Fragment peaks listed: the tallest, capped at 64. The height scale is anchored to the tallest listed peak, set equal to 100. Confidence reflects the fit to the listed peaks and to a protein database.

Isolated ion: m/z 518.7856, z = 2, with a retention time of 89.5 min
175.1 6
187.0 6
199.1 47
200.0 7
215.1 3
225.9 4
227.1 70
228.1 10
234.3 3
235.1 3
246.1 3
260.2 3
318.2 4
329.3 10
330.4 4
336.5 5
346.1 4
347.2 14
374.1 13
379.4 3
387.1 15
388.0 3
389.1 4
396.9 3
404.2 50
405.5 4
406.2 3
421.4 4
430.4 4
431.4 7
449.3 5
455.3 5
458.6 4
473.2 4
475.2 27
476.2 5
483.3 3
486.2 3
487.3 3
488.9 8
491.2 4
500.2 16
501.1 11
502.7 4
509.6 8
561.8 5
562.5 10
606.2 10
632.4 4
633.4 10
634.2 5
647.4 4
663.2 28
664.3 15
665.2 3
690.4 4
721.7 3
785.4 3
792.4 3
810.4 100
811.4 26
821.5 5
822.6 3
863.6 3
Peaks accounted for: y8 810.4 | b2 227.1 | y4 404.2 | a2 199.1 | y7 663.2 | y5 475.2 | y8+i 811.4 | y7+i 664.3 | y4-17 387.1 | y3 347.2 | b3 374.1 | b5 562.5 | b6 633.4 | y6 606.2 | y3-18 329.3 | y1 175.1 | b6+i 634.2 | y5+i 476.2 | a3 346.1 | b7 690.4 | y8-18 792.4 | y2 246.1 | y4-17+i 388.0
Matches:
1) ILFGMAGTAR	99%
Modifications: none | Monoisotopic mass: 1035.5535 Da | Intensity explained: 71% | Backbone bonds with an ion: 8 of 9 | Order taken from the database: none

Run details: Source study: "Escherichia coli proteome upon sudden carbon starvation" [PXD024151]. The sample was sourced from Escherichia coli. Proteolysis: trypsin. Peptides were fragmented with CID and the spectra were recorded on LTQ Orbitrap Elite. MS2 resolution: low (0.5 m/z tolerance).